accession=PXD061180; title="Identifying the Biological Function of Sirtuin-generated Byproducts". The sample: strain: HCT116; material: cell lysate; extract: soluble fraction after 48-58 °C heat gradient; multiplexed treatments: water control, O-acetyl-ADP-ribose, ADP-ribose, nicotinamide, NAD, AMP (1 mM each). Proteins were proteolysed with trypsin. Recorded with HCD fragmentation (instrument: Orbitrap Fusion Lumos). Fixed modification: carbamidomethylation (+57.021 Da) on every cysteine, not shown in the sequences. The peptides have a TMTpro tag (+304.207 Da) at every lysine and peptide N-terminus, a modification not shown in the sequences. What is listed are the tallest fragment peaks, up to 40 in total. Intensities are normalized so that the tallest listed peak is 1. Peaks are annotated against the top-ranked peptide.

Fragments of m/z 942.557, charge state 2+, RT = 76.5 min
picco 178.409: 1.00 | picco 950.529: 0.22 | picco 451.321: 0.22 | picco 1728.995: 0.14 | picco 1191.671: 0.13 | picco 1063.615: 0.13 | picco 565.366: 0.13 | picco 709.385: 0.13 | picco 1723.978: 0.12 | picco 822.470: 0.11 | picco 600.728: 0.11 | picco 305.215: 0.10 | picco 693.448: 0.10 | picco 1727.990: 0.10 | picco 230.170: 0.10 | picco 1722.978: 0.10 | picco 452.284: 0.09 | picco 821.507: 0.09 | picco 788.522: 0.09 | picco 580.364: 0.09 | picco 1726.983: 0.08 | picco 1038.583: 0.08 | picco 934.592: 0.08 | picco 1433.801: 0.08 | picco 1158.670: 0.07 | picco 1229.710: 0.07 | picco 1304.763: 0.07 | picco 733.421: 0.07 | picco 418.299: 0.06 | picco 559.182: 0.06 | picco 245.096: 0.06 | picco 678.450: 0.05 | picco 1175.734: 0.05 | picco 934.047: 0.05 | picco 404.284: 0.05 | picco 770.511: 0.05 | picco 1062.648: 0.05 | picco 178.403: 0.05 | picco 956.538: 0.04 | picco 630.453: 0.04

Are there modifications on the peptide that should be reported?
No reportable modification.

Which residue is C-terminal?
Lysine, symbol K.

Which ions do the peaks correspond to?
451.321: y1+ +K, 580.364: y2+ +E, 693.448: y3+ +L, 821.507: y4+ +Q, 934.592: y5+ +L, 1062.648: y6+ +Q, 1175.734: y7+ +L, 452.284: b1+ +F, 709.385: b3+ +QE, 822.470: b4+ +L, 950.529: b5+ +Q, 1063.615: b6+ +L, 1191.671: b7+ +Q, 1304.763: b8+ +L, 1433.801: b9+ +E, 934.047: p-NH3++, 305.215: intact tag

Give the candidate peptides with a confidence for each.
FQELQLQLEK (almost certain, 99%)

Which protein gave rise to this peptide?
Centromere protein F (CENPF, P49454), residues 315 to 324.